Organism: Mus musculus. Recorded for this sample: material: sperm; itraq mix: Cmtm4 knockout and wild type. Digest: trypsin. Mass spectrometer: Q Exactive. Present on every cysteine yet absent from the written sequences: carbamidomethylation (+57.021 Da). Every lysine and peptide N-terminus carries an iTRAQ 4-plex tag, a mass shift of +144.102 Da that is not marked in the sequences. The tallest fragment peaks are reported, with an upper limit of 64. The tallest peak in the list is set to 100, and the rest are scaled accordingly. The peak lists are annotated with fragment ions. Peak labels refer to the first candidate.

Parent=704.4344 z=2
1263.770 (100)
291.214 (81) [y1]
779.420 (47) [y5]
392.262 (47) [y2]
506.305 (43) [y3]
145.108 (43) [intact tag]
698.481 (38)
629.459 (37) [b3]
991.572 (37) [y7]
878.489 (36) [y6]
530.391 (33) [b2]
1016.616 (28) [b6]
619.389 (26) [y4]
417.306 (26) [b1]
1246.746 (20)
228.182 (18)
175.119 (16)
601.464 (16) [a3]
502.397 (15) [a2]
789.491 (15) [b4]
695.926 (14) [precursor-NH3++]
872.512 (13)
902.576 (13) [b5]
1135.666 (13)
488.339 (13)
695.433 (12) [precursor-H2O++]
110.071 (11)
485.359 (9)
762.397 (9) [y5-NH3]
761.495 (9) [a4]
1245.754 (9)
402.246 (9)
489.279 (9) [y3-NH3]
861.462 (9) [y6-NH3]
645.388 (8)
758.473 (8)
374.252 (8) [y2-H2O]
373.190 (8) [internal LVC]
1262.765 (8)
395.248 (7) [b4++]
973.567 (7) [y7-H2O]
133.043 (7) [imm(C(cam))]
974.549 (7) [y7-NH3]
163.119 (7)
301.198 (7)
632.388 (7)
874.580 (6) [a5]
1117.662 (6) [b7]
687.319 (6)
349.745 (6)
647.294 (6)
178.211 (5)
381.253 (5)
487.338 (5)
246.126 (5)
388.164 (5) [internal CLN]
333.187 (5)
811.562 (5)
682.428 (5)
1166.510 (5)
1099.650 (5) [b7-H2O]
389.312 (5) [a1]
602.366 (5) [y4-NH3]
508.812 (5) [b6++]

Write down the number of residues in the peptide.
Length: 8 residues.

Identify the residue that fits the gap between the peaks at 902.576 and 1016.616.
A gap of 114.040 fits asparagine (N), residue mass 114.043.

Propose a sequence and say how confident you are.
KLVCLNTK
Est. probability: 0.90

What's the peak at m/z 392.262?
What appears at m/z 392.262 is y2, namely the last 2 residues (TK), charge 1+.

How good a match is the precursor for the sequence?
Error -7.3 ppm vs. calculated m/z 704.4395.

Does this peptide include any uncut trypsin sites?
1 altogether: after K1.

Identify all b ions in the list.
b1, b2, b3, b4, b5, b6 and b7.